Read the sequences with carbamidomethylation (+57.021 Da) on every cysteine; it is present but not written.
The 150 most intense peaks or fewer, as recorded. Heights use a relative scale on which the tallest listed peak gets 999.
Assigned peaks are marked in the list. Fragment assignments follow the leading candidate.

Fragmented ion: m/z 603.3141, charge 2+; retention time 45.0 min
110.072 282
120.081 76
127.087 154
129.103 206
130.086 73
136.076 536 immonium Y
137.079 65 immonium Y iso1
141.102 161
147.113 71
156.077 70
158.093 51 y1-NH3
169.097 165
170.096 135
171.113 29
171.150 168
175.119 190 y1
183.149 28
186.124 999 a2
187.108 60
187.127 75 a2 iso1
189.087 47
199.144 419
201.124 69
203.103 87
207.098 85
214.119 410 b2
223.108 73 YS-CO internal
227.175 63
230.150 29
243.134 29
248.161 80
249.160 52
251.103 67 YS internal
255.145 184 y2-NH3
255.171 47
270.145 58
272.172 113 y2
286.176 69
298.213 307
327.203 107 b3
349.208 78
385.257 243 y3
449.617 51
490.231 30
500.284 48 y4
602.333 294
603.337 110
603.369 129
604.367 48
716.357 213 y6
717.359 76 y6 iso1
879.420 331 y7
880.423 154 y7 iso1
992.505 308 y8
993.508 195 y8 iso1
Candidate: NVIYSEDLPR [0.99]
Mods: none
Molecular formula: C53H84N14O18
Calculated mass: 1204.6088 Da
Explained intensity: 53%
Bonds covered: 7 of 9
Peptide ends: one end was not made by the enzyme
Stretches of unproven order: N1-V2, S5-E6

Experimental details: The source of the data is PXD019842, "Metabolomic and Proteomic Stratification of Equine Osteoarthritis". Sample: Equus caballus. The sample: material: synovial fluid; extract: ProteoMiner depleted. The protease here was trypsin. Analysis was carried out on Q Exactive.